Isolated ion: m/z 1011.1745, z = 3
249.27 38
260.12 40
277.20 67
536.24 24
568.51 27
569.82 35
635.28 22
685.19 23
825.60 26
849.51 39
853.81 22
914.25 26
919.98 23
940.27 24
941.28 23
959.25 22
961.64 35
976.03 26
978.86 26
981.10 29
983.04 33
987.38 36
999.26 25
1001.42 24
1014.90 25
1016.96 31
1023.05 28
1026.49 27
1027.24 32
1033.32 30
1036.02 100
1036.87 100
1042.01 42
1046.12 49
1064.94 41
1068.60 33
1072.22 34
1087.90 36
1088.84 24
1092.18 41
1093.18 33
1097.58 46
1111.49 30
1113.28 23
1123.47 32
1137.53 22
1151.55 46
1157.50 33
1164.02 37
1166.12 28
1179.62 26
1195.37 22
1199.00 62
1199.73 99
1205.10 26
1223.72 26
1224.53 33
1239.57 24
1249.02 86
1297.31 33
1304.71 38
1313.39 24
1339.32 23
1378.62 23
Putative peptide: YLMQVVNIPFEEGVKQFGVADLYKED
Reliability: 0.90
PTMs: none | Monoisotopic mass: 3030.5049 Da | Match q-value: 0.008 | Protein match: ATP synthase F(0) complex subunit e, mitochondrial (CELE_R04F11.2, Q21732) | Location: 82-107 | Neutral mass: 3030.502 Da | Order not shown by the fragments: Y1-L2, M3-Q4, V6-I8, E12-D26
Ion assignments:
mz,ion
249.27,a2
277.20,b2
536.24,b4
635.28,b5
849.51,y15++
914.25,y16++
961.64,b8
987.38,y17++
1036.02,y18++
1199.00,y21++
1239.57,b22++ or y22-H2O++
1249.02,y22++
1378.62,y24++

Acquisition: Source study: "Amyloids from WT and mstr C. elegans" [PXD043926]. Source organism: Caenorhabditis elegans. Young adult worms homogenized in NP-40 lysis buffer, Benzonase-treated; insoluble pellet washed, amyloids recovered in water washes and salted out with 200 mM NaCl; trypsin and chymotrypsin digestion; Orbitrap Fusion Lumos LC-MS/MS. Sample details: strain: N2; genotype: wild type; material: whole worms; time: young adult; extract: amyloid enrichment (water-recovered, NaCl-precipitated insoluble fraction). Proteins were digested with trypsin. Note that the data were acquired on Orbitrap Fusion Lumos with HCD fragmentation. Expect fragment mass errors of up to 0.5 m/z.